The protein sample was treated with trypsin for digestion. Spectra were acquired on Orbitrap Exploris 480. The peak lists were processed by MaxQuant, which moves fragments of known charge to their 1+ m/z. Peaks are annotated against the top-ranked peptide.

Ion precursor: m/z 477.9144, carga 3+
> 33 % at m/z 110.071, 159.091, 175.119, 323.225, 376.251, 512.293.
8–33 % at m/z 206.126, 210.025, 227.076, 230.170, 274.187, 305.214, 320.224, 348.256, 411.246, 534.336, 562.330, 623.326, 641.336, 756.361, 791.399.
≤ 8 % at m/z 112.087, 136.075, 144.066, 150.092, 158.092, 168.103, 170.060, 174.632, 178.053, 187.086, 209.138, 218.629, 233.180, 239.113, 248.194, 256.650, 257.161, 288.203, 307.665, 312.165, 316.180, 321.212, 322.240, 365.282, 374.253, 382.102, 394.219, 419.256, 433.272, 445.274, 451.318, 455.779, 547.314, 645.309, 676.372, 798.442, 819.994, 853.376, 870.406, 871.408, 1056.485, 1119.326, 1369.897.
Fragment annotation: b1 (376.251); imm(W) (159.091); imm(H) (110.071); y1 (175.119); y4 (512.293); y3 (411.246); whole tag (305.214); y3²⁺ (206.126); y2 (274.187); a1 (348.256); y5 (641.336); b2 (562.330); a2 (534.336); y6 (756.361); y5-H2O (623.326); b4 (791.399); y2-NH3 (257.161); y5-H2O²⁺ (312.165); y3-NH3 (394.219); y7 13C (871.408); y7 (870.406); y4²⁺ (256.650); y1-NH3 (158.092); internal-TH (239.113); y7-NH3 (853.376); imm(R-NH3) (112.087); b3 (676.372); y8 (1056.485)
Possible identities: {"[+304.2071]-AWNDETHVR": "99%"}
Mods: a TMTpro tag on the N-terminus
Elemental formula: C56[13C]7H95N17[15N]2O19
Precursor error: -0.9 ppm
Observed mass: 1430.721 Da
Residues the ladder does not order: none